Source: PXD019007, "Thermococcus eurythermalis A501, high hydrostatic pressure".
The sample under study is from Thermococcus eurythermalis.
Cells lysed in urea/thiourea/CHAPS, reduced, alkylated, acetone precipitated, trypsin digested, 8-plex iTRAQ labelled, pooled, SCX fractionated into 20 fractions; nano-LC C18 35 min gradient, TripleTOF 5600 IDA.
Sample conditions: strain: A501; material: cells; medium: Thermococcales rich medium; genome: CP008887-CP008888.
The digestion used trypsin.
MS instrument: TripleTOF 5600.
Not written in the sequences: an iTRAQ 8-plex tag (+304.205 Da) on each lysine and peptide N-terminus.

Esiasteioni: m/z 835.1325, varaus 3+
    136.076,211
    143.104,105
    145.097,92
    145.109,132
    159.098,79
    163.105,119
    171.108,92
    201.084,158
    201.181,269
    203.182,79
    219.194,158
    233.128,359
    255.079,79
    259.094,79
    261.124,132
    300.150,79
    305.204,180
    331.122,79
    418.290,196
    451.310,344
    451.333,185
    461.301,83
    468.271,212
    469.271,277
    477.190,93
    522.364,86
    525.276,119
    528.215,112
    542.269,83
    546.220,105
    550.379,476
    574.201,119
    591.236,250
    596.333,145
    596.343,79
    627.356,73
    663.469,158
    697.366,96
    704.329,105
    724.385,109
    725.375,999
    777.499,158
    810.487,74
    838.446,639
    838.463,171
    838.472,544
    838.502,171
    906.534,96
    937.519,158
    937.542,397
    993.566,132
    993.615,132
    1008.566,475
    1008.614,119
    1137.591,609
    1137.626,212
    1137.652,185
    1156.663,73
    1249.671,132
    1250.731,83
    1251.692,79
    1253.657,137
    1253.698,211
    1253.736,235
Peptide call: YGAEIVAEIPYSENIVK
Confidence: 99%
Alternatives: none in contention
Calculated monoisotopic mass: 2502.3831 Da; Bonds covered: 13 of 16; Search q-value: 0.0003; Species: Thermococcus eurythermalis; Residues whose order the peaks leave open: G2-A3, Y11-E13
Annotation:
mz,ion
136.076,Y immonium
331.122,int. SEN
451.310,y1
468.271,b1
550.379,y2
591.236,int. PYSEN
596.333,b3
627.356,y8^2
663.469,y3
725.375,b4
777.499,y4
838.463,b5
937.519,b6
1008.566,b7
1137.626,b8
1156.663,y7
1253.698,y8